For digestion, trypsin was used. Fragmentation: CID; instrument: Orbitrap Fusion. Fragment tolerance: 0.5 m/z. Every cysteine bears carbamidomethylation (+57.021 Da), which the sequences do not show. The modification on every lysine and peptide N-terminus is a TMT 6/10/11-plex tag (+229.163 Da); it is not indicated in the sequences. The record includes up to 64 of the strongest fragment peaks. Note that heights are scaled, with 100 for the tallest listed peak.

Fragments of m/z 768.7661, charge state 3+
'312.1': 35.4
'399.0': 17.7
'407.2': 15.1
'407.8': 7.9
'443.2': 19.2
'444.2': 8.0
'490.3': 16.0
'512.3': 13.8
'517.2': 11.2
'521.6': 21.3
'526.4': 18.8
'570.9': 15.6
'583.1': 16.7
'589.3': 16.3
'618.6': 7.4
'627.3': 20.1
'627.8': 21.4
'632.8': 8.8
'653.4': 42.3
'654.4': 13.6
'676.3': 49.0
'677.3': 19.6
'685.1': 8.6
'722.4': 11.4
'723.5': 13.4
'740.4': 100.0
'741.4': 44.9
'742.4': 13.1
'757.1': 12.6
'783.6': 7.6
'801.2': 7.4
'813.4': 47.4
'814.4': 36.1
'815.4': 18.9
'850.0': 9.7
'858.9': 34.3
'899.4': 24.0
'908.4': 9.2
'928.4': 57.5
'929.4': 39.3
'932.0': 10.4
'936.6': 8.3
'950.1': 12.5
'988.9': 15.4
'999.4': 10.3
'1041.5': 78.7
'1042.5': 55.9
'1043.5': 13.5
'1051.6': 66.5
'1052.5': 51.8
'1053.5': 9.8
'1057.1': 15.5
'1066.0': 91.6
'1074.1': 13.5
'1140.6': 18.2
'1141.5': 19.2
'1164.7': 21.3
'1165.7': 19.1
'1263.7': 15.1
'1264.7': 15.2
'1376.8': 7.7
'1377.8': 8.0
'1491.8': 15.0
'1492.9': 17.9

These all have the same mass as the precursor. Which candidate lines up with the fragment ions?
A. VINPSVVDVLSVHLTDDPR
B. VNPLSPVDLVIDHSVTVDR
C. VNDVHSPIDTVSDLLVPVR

B.

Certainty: 0.99
Explained peaks: 490.3 = y4 | 589.3 = y5 | 676.3 = y6 | 813.4 = y7 | 407.2 = y7++ | 928.4 = y8 | 1041.5 = y9 | 521.6 = y9++ | 1140.6 = y10 | 570.9 = y10++ | 627.8 = y11++ | 685.1 = y12++ | 932.0 = y17++ | 988.9 = y18++ | 443.2 = b2 | 653.4 = b4 | 740.4 = b5 | 936.6 = b7 | 1051.6 = b8 | 526.4 = b8++ | 1164.7 = b9 | 1263.7 = b10 | 632.8 = b10++ | 1376.8 = b11 | 1491.8 = b12 | 858.9 = b14++ | 1066.0 = b18++ | 722.4 = b5-H2O | 723.5 = b5-NH3 | 512.3 = a3 or y9-H2O++ | 583.1 = b9++ or y16-H2O+++ | 1057.1 = b18-NH3++ or b18-H2O++ | 444.2 = b2 13C | 654.4 = b4 13C | 677.3 = y6 13C | 741.4 = b5 13C | 929.4 = y8 13C | 1042.5 = y9 13C | 1052.5 = b8 13C | 1165.7 = b9 13C | 1377.8 = b11 13C